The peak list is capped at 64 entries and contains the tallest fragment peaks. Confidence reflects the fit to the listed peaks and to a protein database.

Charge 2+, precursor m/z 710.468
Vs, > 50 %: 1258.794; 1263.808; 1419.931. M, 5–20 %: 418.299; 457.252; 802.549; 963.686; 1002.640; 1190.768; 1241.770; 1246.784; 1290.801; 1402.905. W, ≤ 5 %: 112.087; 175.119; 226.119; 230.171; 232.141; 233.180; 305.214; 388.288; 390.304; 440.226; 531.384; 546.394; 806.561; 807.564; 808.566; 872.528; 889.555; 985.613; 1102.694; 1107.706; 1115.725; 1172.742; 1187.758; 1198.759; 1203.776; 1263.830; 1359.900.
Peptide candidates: {"[TMTpro]-ILK[TMTpro]PQGR": "high", "[TMTpro]-LIK[TMTpro]PQGR": "very low"}
PTMs: a TMTpro tag on the N-terminus and a TMTpro tag on K3; Elemental formula: C52[13C]14H116N14[15N]4O15; Monoisotopic mass: 1418.9219 Da; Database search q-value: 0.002
Peak identities, taking the likeliest candidate: 112.09 is immonium R-NH3 | 175.12 is y1 | 232.14 is y2 | 305.21 is tag ion | 390.30 is a1 | 418.30 is b1 | 440.23 is y4-NH3 | 457.25 is y4 | 531.38 is b2 | 872.53 is y5-NH3 | 889.56 is y5 | 963.69 is b3 | 985.61 is y6-NH3 | 1002.64 is y6 | 1419.93 is prec

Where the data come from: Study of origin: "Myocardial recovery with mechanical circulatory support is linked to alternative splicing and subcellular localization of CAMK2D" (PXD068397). Species: Homo sapiens. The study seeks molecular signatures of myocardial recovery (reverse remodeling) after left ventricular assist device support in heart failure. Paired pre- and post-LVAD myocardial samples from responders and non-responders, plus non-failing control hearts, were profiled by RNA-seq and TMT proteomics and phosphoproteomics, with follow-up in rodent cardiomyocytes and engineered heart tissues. The proteins underwent trypsin digestion. The measurements were made on Q Exactive HF-X. Processing: isotope clusters collapsed and converted to charge 1; other peaks left as measured.